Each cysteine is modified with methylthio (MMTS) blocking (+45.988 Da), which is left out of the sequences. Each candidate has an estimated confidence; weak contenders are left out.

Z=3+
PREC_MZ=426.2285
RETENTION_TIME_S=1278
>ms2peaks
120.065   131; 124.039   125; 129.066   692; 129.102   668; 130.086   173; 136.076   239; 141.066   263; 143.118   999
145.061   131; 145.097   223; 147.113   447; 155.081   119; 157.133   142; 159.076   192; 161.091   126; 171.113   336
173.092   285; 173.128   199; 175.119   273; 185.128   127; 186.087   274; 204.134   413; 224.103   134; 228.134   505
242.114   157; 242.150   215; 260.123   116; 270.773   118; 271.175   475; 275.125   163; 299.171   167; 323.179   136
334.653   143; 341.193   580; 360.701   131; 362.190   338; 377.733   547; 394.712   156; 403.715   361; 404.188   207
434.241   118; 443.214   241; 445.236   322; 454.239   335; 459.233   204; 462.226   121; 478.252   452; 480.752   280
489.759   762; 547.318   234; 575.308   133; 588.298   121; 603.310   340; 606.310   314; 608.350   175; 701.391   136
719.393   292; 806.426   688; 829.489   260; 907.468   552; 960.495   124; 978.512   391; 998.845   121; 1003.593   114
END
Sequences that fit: {"AGGIATSIQHHGK": "confident, 99%"}
Monoisotopic mass: 1275.6684 Da
Error: -3.7 ppm
Explained intensity: 69%
Backbone bonds with an ion: 11 of 12
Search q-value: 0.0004
Observed mass: 1275.664 Da
Residues the ladder does not order: A1-G2
Annotated peaks: 129.066 b(2)+; 129.102 y(1)-H2O+; 130.086 y(1)-NH3+; 143.118 internal GI-CO; 145.097 internal AT-CO; 147.113 y(1)+; 155.081 internal AT-H2O; 157.133 internal IA-CO; 171.113 internal GI; 173.092 internal AT; 185.128 internal IA; 186.087 b(3)+; 204.134 y(2)+; 228.134 internal GGI; 242.114 internal ATS-H2O; 242.150 internal IQ; 260.123 internal ATS; 271.175 a(4)+; 275.125 internal HH; 299.171 b(4)+; 323.179 y(3)-H2O+; 341.193 y(3)+; 394.712 y(7)-H2O++; 403.715 y(7)++; 445.236 y(8)-H2O++; 454.239 y(8)++; 478.252 y(4)+; 480.752 y(9)-H2O++; 489.759 y(9)++; 606.310 y(5)+; 719.393 y(6)+; 806.426 y(7)+; 907.468 y(8)+; 960.495 y(9)-H2O+; 978.512 y(9)+

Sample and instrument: Sample from Marchantia polymorpha. Proteins were digested with trypsin. Data were collected with HCD fragmentation on Orbitrap Exploris 480.